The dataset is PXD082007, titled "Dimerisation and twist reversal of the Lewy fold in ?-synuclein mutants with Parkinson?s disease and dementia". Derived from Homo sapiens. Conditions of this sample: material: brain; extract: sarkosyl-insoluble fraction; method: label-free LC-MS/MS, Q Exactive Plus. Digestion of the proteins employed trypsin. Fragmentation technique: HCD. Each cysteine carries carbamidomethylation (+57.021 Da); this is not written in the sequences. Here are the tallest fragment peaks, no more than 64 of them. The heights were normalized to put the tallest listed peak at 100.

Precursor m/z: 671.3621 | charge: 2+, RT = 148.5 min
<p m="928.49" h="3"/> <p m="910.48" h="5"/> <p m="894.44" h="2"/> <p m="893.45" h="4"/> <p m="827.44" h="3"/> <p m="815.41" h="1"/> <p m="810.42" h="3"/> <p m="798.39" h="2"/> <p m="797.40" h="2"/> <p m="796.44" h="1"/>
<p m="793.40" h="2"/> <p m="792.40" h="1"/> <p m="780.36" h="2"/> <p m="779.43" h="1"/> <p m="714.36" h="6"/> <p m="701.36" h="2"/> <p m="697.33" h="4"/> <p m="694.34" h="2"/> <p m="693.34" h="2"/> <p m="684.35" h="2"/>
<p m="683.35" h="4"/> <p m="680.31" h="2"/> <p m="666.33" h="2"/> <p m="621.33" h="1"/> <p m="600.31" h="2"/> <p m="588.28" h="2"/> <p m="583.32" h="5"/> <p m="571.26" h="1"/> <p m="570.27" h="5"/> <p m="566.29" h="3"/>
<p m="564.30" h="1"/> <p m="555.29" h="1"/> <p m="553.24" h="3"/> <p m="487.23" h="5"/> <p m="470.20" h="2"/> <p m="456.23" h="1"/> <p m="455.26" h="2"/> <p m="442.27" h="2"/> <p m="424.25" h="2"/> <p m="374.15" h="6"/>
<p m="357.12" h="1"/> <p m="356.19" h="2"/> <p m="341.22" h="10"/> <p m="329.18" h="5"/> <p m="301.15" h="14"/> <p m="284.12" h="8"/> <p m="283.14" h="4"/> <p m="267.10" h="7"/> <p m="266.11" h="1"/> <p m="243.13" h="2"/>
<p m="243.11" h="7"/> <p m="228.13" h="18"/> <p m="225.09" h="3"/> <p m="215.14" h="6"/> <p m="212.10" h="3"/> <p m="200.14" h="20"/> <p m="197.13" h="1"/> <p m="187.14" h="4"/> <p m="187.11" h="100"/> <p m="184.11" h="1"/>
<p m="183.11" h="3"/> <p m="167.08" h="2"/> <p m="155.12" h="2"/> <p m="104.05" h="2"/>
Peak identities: imm. M 104.05; internal-NP-CO 184.11; y2 187.11; internal-LT-CO 187.14; internal-LT-H2O 197.13; a2 200.14; internal-NP 212.10; internal-LT 215.14; b2 228.13; internal-NQ 243.11; y3-H2O 283.14; y3-NH3 284.12; y3 301.15; internal-TIN 329.18; b3 341.22; internal-INQ 356.19; internal-NQM 374.15; internal-LTIN 442.27; b4 455.26; internal-INQM 487.23; b5-NH3 566.29; b5 583.32; b6-NH3 697.33; b6 714.36; b7-NH3 810.42; b7 827.44; b8-H2O 910.48; b8 928.49
Peptide: NLINQMLTINPA
How sure: 99%
Other candidates: none
PTMs: none
Molecular formula: C58H100N16O18S
Theoretical neutral mass: 1340.7122 Da
Cleavages seen: 9 of 11
Precursor neutral mass: 1340.710 Da
Cleavage: one end was not made by the enzyme